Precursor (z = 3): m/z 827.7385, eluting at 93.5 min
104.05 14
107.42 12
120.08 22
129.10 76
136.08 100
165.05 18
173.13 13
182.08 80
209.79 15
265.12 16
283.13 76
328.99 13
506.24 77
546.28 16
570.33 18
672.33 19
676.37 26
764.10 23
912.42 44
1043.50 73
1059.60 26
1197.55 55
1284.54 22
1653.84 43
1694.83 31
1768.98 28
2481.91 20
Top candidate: [Acetyl]-SYGRPPPDVEGMTSLKVDNLTY
Certainty: good
Other possibilities: n/a
Elemental formula: C109H169N27O37S; Calculated monoisotopic mass: 2480.1893 Da; Mass error: +1.7 ppm; Matched intensity: 47%; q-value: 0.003; From protein: Serine/arginine-rich splicing factor 2 (Srsf2, Q62093); Observed mass: 2480.194 Da; Residues the ladder does not order: S1-D8, V9-G11, M12-N19
Annotated peaks: 182.08 [y1]; 283.13 [y2]; 912.42 [b8]; 1197.55 [b11]; 1043.50 [b19++]; 265.12 [a2]; 104.05 [imm(M)]; 136.08 [imm(Y)]

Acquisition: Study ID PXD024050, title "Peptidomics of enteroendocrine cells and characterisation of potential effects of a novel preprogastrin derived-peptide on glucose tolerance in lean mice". The sample under study is from Mus musculus. Data were acquired on peptides that had not been treated with a protease. For these measurements the instrument was Q Exactive.